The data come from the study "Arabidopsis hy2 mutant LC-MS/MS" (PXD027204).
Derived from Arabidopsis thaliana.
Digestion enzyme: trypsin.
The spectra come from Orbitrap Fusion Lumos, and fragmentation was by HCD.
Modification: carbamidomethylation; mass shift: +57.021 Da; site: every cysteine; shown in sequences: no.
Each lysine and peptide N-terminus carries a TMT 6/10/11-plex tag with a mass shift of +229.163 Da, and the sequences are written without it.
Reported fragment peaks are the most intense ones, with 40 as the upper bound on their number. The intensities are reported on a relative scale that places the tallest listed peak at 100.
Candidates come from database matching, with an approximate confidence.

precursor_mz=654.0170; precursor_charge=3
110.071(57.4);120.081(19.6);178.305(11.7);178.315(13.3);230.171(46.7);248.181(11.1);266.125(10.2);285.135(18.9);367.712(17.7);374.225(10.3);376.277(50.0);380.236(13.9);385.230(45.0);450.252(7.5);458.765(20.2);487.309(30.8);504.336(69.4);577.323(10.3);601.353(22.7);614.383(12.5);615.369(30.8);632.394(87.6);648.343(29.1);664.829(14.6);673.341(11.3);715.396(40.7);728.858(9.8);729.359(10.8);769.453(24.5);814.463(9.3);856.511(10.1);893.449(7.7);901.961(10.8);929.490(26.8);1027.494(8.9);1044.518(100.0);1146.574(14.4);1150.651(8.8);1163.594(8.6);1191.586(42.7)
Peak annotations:
mz,ion
376.28,y1
504.34,y2
632.39,y3
769.45,y4
385.23,y4^2
458.77,y5^2
1146.57,y7
374.23,b2
487.31,b3
601.35,b4
715.40,b5
814.46,b6
929.49,b7
1044.52,b8
1191.59,b9
664.83,b10^2
728.86,b11^2
614.38,y3-18
615.37,y3-17
450.25,y5-17^2
1027.49,b8-17
1163.59,a9
648.34,parent-17^3
266.13,internal HQ
285.14,internal FH
110.07,Imm-H
120.08,Imm-F
230.17,tag ion
729.36,b11^2 M+1
Matches:
* SGLNNVDDFHQQK 99%
PTMs: only the fixed ones | Chemical formula: C79[13C]8H136N22[15N]2O27 | Theoretical neutral mass: 1959.0216 Da | Mass error: +3.9 ppm | Explained intensity: 87% | Backbone bonds with an ion: 11 of 12 | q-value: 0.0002 | Order taken from the database: S1-G2